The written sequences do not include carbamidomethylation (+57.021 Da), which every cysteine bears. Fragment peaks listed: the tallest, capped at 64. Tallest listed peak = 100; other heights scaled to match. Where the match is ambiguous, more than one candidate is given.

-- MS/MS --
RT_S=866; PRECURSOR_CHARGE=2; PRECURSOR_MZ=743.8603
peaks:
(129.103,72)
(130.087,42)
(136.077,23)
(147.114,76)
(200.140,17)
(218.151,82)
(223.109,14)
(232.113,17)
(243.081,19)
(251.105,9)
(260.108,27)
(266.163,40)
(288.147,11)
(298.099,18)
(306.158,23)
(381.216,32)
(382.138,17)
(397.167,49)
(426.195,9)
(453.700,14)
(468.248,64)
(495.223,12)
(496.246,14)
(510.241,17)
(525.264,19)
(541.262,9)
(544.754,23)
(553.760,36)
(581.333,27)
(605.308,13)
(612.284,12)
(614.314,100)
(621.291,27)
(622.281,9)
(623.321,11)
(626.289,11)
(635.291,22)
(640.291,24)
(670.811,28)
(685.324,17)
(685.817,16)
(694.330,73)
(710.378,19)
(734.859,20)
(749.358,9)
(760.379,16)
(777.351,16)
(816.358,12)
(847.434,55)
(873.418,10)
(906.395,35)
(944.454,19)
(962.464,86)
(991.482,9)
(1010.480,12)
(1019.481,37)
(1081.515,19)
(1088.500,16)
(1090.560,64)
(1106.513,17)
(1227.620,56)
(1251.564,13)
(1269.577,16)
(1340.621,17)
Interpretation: VCHKDHEISYAK (confident)
Mods: only the fixed ones | Formula: C64H99N19O20S | Theoretical neutral mass: 1485.7034 Da | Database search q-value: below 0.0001
Annotation: 129.103 (y1-H2O) | 130.087 (y1-NH3) | 136.077 (imm. Y) | 147.114 (y1) | 200.140 (y2-H2O) | 218.151 (y2) | 223.109 (int. SY-CO) | 232.113 (a2) | 251.105 (int. SY) | 260.108 (b2) | 266.163 (int. HK) | 298.099 (int. CH) | 381.216 (y3) | 382.138 (int. DHE) | 397.167 (b3) | 426.195 (int. CHK) | 453.700 (b7 2+) | 468.248 (y4) | 495.223 (int. DHEI) | 510.241 (b8 2+) | 525.264 (b4) | 544.754 (b9-H2O 2+) | 553.760 (b9 2+) | 581.333 (y5) | 605.308 (y10-H2O 2+) | 614.314 (y10 2+) | 622.281 (b5-H2O) | 626.289 (b10-H2O 2+) | 635.291 (b10 2+) | 640.291 (b5) | 670.811 (b11 2+) | 685.324 (y11-H2O 2+) | 685.817 (y11-NH3 2+) | 694.330 (y11 2+) | 710.378 (y6) | 734.859 (p-H2O 2+) | 749.358 (a6) | 777.351 (b6) | 847.434 (y7) | 906.395 (b7) | 944.454 (y8-H2O) | 962.464 (y8) | 991.482 (a8) | 1019.481 (b8) | 1088.500 (b9-H2O) | 1090.560 (y9) | 1106.513 (b9) | 1227.620 (y10) | 1251.564 (b10-H2O) | 1269.577 (b10) | 1340.621 (b11)

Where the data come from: Digestion enzyme: trypsin. Precursors were fragmented using HCD; instrument: Orbitrap Exploris 480.